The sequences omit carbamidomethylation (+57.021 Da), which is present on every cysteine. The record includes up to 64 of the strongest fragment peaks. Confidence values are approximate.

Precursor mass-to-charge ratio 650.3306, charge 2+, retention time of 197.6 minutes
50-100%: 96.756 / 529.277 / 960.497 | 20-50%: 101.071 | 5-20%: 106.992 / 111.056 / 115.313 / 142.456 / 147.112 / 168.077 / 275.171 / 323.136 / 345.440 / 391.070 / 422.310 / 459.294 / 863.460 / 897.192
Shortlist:
* QGGPPTTSDAIQK 99%
PTMs: none
Calculated monoisotopic mass: 1298.6466 Da
Error: +0.0 ppm
Explained intensity: 50%
Bonds covered: 5 of 12
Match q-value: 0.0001
Peaks accounted for:
  101.071 a1
  147.112 y1
  168.077 b2-H2O
  275.171 y2
  323.136 b4-NH3
  459.294 y4
  529.277 y10++
  960.497 y9

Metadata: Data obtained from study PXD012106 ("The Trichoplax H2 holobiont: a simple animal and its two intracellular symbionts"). Sample organism: Trichoplax sp. H2. Sample conditions: material: whole animals. Cleavage enzyme: trypsin. Peptides were fragmented with HCD and the spectra were recorded on Q Exactive.